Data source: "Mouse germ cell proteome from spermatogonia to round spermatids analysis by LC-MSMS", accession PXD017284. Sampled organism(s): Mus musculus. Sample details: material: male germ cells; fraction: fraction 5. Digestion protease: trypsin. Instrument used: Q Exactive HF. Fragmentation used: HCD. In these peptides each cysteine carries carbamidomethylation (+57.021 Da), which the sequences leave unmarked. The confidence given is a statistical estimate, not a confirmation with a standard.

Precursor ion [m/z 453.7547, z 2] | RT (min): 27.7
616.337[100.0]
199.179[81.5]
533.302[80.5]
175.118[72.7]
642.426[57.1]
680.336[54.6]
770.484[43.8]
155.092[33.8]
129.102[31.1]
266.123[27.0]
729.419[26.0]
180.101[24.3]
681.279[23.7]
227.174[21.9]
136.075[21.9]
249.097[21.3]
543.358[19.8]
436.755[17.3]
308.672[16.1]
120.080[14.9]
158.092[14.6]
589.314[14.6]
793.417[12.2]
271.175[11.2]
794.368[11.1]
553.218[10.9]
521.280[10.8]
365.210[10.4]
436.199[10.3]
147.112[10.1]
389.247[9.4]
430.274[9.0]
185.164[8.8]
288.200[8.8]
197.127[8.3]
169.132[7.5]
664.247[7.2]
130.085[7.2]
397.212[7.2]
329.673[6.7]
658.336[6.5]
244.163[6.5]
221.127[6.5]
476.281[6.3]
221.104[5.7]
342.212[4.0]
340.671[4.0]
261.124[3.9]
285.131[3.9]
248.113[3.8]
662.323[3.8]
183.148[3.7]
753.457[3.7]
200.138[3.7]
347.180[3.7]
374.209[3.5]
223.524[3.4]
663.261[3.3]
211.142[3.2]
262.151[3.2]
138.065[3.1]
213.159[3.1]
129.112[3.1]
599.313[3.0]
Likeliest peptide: ILM[Oxidation]GSTLR 0.99
Mods: oxidation on M3
Formula: C38H71N11O12S
Mass error: -6.2 ppm
Precursor neutral mass: 905.495 Da
Order not fixed by the main ion series: none
Peak identities: 129.11 -> imm(R), 158.09 -> y1-NH3, 175.12 -> y1, 199.18 -> a2, 227.17 -> b2, 271.18 -> y2-NH3, 288.20 -> y2, 308.67 -> y6-CH4SO++, 340.67 -> y6++, 374.21 -> b3, 389.25 -> y3, 397.21 -> y7++, 476.28 -> y4, 533.30 -> y5, 616.34 -> y6-CH4SO, 662.32 -> y6-H2O, 680.34 -> y6, 729.42 -> y7-CH4SO, 793.42 -> y7
Likely also present: HQVLAALR/2 at m/z 454.27, with 266.12 -> b2, 430.27 -> y4, 543.36 -> y5, 642.43 -> y6, 770.48 -> y7